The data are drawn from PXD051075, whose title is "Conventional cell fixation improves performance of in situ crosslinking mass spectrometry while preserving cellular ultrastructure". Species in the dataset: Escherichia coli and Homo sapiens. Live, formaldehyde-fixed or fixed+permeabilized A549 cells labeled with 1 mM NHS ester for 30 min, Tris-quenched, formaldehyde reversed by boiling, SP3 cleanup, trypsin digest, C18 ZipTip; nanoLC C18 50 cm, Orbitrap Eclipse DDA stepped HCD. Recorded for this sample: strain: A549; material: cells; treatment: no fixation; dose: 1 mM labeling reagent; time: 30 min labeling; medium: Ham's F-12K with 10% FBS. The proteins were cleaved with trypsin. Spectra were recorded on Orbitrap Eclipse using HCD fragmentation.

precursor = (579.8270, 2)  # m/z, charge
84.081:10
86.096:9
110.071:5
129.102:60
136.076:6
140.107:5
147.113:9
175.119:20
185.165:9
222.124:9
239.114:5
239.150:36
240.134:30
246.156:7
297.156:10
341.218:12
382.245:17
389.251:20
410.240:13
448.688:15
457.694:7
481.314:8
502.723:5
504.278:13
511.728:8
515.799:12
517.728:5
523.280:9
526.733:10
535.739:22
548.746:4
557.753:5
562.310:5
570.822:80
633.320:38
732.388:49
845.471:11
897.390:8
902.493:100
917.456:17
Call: QKGLVEDTLR, 99%
Calculated monoisotopic mass: 1157.6404 Da | Explained intensity: 62% | Observed mass: 1157.639 Da | Stretches of unproven order: T8-L9
Peaks accounted for:
y8: 902.493
precursor-H2O++: 570.822
y6: 732.388
y5: 633.320
b2-H2O: 239.150
b2-NH3: 240.134
y3: 389.251
y1: 175.119
y4: 504.278
b4-NH3: 410.240
y9++: 515.799
y7: 845.471
imm(K-NH3): 84.081
b3-NH3: 297.156
imm(L/I): 86.096